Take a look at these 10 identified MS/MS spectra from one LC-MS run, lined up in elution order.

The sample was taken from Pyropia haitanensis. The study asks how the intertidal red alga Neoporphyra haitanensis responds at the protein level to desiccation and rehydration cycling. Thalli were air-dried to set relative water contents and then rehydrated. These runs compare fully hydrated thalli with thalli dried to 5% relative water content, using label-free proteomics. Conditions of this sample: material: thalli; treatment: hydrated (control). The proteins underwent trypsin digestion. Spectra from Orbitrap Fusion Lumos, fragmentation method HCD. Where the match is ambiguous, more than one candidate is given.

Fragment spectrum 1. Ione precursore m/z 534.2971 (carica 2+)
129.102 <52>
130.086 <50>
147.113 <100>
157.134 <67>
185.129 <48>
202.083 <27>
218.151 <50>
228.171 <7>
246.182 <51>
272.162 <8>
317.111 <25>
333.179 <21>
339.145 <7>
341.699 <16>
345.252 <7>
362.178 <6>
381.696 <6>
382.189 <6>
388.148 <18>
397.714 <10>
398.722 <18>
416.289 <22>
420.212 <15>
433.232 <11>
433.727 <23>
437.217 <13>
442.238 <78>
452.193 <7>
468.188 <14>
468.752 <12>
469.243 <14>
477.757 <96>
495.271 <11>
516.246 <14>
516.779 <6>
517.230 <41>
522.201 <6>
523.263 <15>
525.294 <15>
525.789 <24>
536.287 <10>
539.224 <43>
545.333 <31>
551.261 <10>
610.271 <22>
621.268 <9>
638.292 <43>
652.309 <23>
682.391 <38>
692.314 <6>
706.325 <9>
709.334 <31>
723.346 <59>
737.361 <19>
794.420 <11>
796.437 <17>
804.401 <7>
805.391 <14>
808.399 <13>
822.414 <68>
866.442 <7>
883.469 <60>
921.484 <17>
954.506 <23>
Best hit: LASNHEAVVK
Estimated confidence: confident
Runners-up: none
Marked peaks: 129.102 is y1-H2O | 130.086 is y1-NH3 | 147.113 is y1 | 157.134 is a2 | 185.129 is b2 | 202.083 is internal SN | 228.171 is y2-H2O | 246.182 is y2 | 272.162 is b3 | 339.145 is internal SNH | 341.699 is y6++ | 345.252 is y3 | 362.178 is b7++ | 398.722 is y7++ | 416.289 is y4 | 433.232 is y8-H2O++ | 433.727 is y8-NH3++ | 437.217 is internal HEAV | 442.238 is y8++ | 452.193 is internal NHEA | 468.188 is internal SNHE | 468.752 is y9-H2O++ | 469.243 is y9-NH3++ | 477.757 is y9++ | 495.271 is a5 | 523.263 is b5 | 525.294 is precursor-H2O++ | 525.789 is precursor-NH3++ | 545.333 is y5 | 652.309 is b6 | 682.391 is y6 | 706.325 is b7-NH3 | 723.346 is b7 | 794.420 is a8 | 796.437 is y7 | 804.401 is b8-H2O | 805.391 is b8-NH3 | 822.414 is b8 | 866.442 is y8-NH3 | 883.469 is y8 | 921.484 is b9 | 954.506 is y9

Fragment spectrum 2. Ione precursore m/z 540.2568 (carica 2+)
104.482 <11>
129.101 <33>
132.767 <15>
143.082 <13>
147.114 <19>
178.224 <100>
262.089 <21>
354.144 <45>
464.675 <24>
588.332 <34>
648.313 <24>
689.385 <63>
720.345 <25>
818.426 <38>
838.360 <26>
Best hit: NM[+15.9949]ETGAALEK
Estimated confidence: fairly confident
Runners-up: none
From protein: Uncharacterized protein (I4F81_004901, A0ACC3BWR1)
Marked peaks: 129.101 is y1-H2O | 147.114 is y1 | 262.089 is b2 | 588.332 is y6 | 689.385 is y7 | 818.426 is y8

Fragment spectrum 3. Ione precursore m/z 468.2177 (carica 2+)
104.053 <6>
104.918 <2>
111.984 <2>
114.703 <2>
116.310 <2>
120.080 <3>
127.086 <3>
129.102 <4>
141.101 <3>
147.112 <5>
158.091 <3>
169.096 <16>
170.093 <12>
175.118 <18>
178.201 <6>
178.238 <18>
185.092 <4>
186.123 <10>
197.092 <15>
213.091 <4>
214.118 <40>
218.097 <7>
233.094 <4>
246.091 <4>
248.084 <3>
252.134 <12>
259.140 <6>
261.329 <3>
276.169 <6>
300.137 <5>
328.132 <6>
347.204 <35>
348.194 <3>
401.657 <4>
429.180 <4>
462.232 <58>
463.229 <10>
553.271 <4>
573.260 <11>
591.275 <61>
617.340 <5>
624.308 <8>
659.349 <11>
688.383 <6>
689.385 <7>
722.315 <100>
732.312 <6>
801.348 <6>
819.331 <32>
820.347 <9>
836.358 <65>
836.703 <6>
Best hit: VNMEDATR
Estimated confidence: confident
Runners-up: none
From protein: Uncharacterized protein (I4F81_008869, A0ACC3C8T5)
Marked peaks: 104.053 is imm(M) | 158.091 is y1-NH3 | 175.118 is y1 | 186.123 is a2 | 197.092 is b2-NH3 | 214.118 is b2 | 218.097 is internal NM-CO | 246.091 is internal NM | 259.140 is y2-NH3 | 276.169 is y2 | 328.132 is b3-NH3 | 347.204 is y3 | 462.232 is y4 | 573.260 is y5-H2O | 591.275 is y5 | 722.315 is y6 | 819.331 is y7-NH3 | 836.358 is y7

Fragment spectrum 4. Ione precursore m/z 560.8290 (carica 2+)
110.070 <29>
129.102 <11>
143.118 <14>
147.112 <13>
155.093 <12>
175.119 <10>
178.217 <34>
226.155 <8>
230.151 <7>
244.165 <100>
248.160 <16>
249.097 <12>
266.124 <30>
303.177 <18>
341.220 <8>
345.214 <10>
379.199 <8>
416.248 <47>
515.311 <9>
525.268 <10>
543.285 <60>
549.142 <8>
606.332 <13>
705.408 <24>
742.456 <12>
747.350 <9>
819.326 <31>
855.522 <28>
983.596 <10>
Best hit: HQIVQVPATK
Estimated confidence: confident
Runners-up: none
Marked peaks: 110.070 is imm(H) | 129.102 is y1-H2O | 147.112 is y1 | 230.151 is y2-H2O | 248.160 is y2 | 249.097 is b2-NH3 | 266.124 is b2 | 416.248 is y4 | 515.311 is y5 | 606.332 is b5 | 705.408 is b6 | 742.456 is y7 | 855.522 is y8 | 983.596 is y9

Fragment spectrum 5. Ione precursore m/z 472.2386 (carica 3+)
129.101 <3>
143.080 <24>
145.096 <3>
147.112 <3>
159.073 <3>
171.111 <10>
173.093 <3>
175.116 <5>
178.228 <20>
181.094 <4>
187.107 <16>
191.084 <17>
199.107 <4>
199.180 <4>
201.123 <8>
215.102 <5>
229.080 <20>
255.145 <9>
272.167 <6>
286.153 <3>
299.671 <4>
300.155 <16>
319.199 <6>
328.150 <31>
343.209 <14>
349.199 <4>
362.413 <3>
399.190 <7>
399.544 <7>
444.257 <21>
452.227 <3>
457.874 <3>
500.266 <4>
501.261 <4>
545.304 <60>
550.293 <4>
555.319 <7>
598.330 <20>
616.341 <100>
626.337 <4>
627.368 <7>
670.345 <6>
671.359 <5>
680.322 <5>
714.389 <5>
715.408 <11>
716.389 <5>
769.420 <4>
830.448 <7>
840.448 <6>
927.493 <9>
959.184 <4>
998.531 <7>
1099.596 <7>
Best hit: SMPTASAVDHVATK
Estimated confidence: fairly confident
Runners-up: none
From protein: Uncharacterized protein (I4F81_012622, A0ACC3CJL4)
Marked peaks: 129.101 is y1-H2O | 147.112 is y1 | 191.084 is a2 | 201.123 is y4-NH3++ | 319.199 is y3 | 399.544 is y12+++ | 550.293 is y11++ | 555.319 is y5 | 670.345 is y6 | 769.420 is y7 | 840.448 is y8 | 927.493 is y9 | 998.531 is y10 | 1099.596 is y11

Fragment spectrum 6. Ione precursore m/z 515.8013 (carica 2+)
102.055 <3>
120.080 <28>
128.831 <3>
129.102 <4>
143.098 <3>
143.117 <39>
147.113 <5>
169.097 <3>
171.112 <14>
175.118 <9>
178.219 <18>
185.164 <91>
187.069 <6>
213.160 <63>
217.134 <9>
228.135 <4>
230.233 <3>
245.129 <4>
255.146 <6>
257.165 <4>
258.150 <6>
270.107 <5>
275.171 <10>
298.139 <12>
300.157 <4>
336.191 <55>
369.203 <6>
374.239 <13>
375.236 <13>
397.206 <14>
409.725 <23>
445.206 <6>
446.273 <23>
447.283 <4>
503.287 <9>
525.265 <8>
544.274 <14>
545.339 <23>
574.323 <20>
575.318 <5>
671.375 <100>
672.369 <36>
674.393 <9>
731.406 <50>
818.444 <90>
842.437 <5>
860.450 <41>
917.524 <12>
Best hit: IVFPAEVQK
Estimated confidence: confident
Runners-up: none
From protein: Uncharacterized protein (I4F81_009634, A0ACC3CBH3)
Marked peaks: 102.055 is imm(E) | 120.080 is imm(F) | 129.102 is y1-H2O | 147.113 is y1 | 169.097 is internal PA | 185.164 is a2 | 213.160 is b2 | 217.134 is internal FP-CO | 228.135 is internal VQ | 245.129 is internal FP | 275.171 is y2 | 298.139 is internal PAE | 300.157 is internal AEV | 336.191 is y6++ | 374.239 is y3 | 409.725 is y7++ | 445.206 is internal FPAE | 503.287 is y4 | 525.265 is internal PAEVQ | 574.323 is y5 | 671.375 is y6 | 818.444 is y7 | 917.524 is y8

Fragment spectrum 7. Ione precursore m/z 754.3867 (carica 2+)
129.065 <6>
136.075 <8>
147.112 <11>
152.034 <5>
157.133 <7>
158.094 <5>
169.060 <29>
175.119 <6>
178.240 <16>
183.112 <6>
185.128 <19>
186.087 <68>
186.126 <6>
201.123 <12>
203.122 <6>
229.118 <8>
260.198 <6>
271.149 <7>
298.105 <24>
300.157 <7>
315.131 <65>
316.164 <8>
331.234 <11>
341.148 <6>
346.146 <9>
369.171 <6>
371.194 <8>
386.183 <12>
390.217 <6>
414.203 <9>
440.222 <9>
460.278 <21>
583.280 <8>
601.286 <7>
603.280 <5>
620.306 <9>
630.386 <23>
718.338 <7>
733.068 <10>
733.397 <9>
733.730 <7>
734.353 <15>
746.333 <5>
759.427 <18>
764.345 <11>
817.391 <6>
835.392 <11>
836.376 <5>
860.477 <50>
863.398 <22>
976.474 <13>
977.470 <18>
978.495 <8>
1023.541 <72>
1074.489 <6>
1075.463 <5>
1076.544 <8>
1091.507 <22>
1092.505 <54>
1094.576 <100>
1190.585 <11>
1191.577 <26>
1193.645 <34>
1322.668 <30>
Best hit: GQEVAYTEGIEAIK
Estimated confidence: confident
Runners-up: none
From protein: Lipoxygenase (lox, J7JU42)
Marked peaks: 136.075 is imm(Y) | 147.112 is y1 | 157.133 is internal AI-CO | 158.094 is a2 | 169.060 is b2-NH3 | 185.128 is internal AI | 186.087 is b2 | 201.123 is internal EV-CO | 229.118 is internal EV | 260.198 is y2 | 298.105 is b3-NH3 | 300.157 is internal EVA | 315.131 is b3 | 331.234 is y3 | 371.194 is internal GIEA | 414.203 is b4 | 460.278 is y4 | 630.386 is y6 | 759.427 is y7 | 860.477 is y8 | 1023.541 is y9 | 1094.576 is y10 | 1193.645 is y11

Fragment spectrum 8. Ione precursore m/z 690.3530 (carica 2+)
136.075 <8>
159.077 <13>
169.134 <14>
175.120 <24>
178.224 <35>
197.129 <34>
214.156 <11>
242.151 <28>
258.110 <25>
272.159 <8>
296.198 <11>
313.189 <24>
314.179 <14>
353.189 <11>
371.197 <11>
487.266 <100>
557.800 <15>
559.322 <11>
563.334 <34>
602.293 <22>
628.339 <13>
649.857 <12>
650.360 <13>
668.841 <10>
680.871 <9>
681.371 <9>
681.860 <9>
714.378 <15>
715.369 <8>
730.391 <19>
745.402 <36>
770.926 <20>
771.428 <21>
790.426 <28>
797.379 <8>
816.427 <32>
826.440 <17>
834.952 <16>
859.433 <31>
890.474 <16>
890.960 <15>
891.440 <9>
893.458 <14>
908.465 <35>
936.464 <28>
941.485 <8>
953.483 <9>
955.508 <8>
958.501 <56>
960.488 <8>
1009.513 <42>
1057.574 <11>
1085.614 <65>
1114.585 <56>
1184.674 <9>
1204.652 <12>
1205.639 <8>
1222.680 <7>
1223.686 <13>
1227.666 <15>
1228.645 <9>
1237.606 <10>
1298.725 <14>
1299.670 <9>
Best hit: AADLTYWELAAR
Estimated confidence: confident
Runners-up: none
From protein: Uncharacterized protein (I4F81_008640, A0ACC3C812)
Marked peaks: 136.075 is imm(Y) | 175.120 is y1 | 258.110 is b3 | 371.197 is b4 | 559.322 is y5 | 745.402 is y6 | 891.440 is y7-NH3 | 908.465 is y7 | 1009.513 is y8
Further peaks fit a co-eluting peptide: SALQQLEALGVVEKDPTGGR [z=3] - 159.077 is b2 | 272.159 is b3 | 487.266 is y5 | 602.293 is y6 | 730.391 is y7 | 859.433 is y8 | 958.501 is y9 | 1057.574 is y10 | 1114.585 is y11 | 1227.666 is y12

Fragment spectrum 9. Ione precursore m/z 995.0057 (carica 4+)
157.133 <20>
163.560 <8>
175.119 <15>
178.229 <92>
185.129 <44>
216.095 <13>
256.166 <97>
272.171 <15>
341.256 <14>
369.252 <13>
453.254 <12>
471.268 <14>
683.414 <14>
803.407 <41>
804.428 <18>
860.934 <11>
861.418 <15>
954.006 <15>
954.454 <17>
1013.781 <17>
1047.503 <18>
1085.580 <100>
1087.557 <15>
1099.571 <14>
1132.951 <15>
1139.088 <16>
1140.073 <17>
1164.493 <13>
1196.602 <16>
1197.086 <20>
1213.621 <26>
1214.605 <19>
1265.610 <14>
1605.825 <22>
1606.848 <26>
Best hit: LAALSQVGVVYVM[+15.9949]THDSVALGEDGPTHQPIEHLASYR
Estimated confidence: fairly confident
Runners-up: none
From protein: Uncharacterized protein (I4F81_011448, A0ACC3CFC2)
Marked peaks: 157.133 is a2 | 175.119 is y1 | 185.129 is b2 | 256.166 is b3 | 341.256 is a4 | 369.252 is b4 | 683.414 is b7 | 803.407 is y14++ | 860.934 is y15++ | 1085.580 is y9 | 1139.088 is y21++ | 1196.602 is y22++ | 1213.621 is y10 | 1605.825 is y14

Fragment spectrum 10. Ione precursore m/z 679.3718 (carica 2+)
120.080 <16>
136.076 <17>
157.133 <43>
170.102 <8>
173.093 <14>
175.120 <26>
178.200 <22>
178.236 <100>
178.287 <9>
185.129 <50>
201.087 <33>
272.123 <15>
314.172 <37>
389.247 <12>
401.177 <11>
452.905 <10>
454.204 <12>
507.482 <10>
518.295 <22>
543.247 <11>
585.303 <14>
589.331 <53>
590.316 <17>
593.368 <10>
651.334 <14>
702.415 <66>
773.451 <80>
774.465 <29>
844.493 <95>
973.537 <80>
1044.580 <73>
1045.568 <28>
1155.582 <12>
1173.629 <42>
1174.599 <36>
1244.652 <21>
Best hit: LAEAEAALAELTR
Estimated confidence: confident
Runners-up: none
From protein: Uncharacterized protein (I4F81_004166, A0ACC3BVE3)
Marked peaks: 157.133 is a2 | 173.093 is internal AE-CO | 175.120 is y1 | 185.129 is b2 | 201.087 is internal AE | 272.123 is internal AEA | 314.172 is b3 | 389.247 is y3 | 518.295 is y4 | 589.331 is y5 | 702.415 is y6 | 773.451 is y7 | 844.493 is y8 | 973.537 is y9 | 1044.580 is y10 | 1173.629 is y11 | 1244.652 is y12